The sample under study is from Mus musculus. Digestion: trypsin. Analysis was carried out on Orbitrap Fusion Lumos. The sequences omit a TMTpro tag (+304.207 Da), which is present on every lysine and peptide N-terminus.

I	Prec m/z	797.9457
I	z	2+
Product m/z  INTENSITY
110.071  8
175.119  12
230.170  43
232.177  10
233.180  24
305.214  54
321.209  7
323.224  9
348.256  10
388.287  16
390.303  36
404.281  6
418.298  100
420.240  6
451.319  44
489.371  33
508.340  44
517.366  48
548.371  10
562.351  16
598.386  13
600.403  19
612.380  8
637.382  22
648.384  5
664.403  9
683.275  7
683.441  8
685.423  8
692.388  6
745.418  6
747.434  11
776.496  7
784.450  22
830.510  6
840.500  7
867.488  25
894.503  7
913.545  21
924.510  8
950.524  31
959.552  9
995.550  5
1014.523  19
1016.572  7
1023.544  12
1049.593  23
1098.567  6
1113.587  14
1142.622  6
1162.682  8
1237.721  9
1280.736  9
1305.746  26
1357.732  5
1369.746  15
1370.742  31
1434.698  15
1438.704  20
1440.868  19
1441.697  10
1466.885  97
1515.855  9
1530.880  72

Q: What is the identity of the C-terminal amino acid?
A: Lysine, i.e. K.

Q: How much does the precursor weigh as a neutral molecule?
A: Using (m/z − 1.00728) × 2, the mass is 1593.877 Da.

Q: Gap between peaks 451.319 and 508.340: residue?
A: Gap 57.021: glycine (G), residue mass 57.021.

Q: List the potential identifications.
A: LVM[Oxidation]M[Oxidation]FEGK
Posterior probability: 99%

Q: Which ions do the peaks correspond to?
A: 418.298 b1, 305.214 intact tag, 517.366 b2, 508.340 y2, 451.319 y1, 390.303 a1, 489.371 a2, 867.488 y5-CH4SO, 784.450 y4, 637.382 y3, 600.403 b3-CH4SO, 1014.523 y6-CH4SO, 1113.587 y7-CH4SO, 1023.544 b6-CH4SO, 747.434 b4-CH4SO, 664.403 b3, 894.503 b5-CH4SO

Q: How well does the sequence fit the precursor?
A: Against the calculated m/z of 797.9451, the error is +0.8 ppm.